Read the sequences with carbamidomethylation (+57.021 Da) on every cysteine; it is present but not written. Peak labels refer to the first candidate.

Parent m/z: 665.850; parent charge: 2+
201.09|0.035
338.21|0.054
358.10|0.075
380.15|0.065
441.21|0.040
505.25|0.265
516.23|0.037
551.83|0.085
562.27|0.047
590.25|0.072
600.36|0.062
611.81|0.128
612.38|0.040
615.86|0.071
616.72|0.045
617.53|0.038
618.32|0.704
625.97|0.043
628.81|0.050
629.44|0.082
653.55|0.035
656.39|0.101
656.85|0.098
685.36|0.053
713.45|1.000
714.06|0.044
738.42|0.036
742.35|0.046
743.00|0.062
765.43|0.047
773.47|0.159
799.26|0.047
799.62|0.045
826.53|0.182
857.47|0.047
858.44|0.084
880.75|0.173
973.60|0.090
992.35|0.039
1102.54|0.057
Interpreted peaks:
y_6: 713.45
y_7: 826.53
y_8: 973.60
y_9: 1102.54
y_9 2+: 551.83
b_3: 358.10
b_4: 505.25
b_5: 618.32
b_5-H2O: 600.36
a_2: 201.09
a_5: 590.25
precursor-H2O 2+: 656.85
Candidate: DIEFIPLAQER
P(correct): 99%
Not ruled out: none in contention
Modified residues: none
Monoisotopic mass: 1329.6929 Da
Intensity explained: 61%
Backbone bonds with an ion: 4 of 10
Order not shown by the fragments: D1-I2, P6-R11

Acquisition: Biological source: Prymnesium parvum. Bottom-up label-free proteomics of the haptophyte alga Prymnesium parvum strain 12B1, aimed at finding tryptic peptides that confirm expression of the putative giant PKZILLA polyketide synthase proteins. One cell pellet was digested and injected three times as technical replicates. Conditions of this sample: strain: 12B1; material: lyophilized cell pellet; extract: tryptic peptides (urea/SDS lysate). The sample was digested using trypsin. Run on Orbitrap Fusion, fragmented with CID. The fragment scans are low resolution (about ±0.5 m/z).